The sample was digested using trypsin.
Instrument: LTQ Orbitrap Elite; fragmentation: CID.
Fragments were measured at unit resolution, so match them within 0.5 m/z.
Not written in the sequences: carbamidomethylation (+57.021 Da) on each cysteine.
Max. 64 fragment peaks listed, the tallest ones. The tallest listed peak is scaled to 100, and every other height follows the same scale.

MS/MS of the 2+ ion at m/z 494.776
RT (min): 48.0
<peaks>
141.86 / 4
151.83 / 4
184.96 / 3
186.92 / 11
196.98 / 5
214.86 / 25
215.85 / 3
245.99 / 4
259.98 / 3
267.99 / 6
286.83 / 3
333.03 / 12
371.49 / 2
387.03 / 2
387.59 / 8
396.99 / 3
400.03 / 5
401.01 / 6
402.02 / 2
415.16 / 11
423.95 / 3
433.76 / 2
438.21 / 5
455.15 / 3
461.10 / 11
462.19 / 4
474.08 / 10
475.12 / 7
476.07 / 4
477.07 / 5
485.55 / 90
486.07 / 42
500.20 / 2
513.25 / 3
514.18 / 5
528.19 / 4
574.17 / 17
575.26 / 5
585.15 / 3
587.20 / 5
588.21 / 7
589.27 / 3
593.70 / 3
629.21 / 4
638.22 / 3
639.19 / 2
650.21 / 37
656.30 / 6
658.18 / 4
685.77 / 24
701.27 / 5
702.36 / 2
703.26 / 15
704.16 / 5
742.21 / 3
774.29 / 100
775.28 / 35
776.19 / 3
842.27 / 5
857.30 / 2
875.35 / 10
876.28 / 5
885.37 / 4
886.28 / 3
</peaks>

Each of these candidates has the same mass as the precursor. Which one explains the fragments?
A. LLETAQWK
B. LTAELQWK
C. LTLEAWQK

Candidate B.

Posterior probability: 99%
Interpreted peaks:
186.92  a2
196.98  b2-H2O
214.86  b2
267.99  b3-H2O
333.03  y2
387.59  y6++
396.99  b4-H2O
415.16  b4
461.10  y3
462.19  y3 isotope
485.55  parent-H2O++
500.20  a5
528.19  b5
574.17  y4
575.26  y4 isotope
638.22  b6-H2O
656.30  b6
703.26  y5
704.16  y5 isotope
774.29  y6
775.28  y6 isotope
842.27  b7
857.30  y7-H2O
875.35  y7
876.28  y7 isotope